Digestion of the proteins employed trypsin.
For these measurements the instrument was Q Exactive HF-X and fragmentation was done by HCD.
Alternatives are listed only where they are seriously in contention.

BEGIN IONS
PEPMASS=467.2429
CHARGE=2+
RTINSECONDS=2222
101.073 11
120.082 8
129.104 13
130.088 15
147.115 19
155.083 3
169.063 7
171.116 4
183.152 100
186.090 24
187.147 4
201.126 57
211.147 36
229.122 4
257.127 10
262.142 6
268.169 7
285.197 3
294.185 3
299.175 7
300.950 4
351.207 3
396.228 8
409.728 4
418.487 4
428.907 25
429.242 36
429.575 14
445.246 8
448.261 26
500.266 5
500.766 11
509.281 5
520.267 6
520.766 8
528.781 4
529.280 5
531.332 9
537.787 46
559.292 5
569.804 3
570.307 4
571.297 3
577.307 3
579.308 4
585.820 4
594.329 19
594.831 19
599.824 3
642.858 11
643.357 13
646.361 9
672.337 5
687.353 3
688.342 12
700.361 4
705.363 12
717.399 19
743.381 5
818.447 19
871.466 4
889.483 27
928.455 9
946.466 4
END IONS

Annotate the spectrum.
imm Q	101.073
imm F	120.082
y1-H2O	129.104
y1-NH3	130.088
y1	147.115
a2	201.126
b2	229.122
y2	294.185
y3	351.207
y7++	409.728
y4	448.261
y5-H2O	559.292
y5	577.307
y6-H2O	687.353
y6-NH3	688.342
y6	705.363
y7	818.447

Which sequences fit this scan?
DIQEPGFK - 0.99
Likely interfering peptide: LPIGQATADRIDK, 3+, precursor 466.60. Ions: b2 211.147, y2 262.142, y4 531.332, y5 646.361, y6 717.399, y8 889.483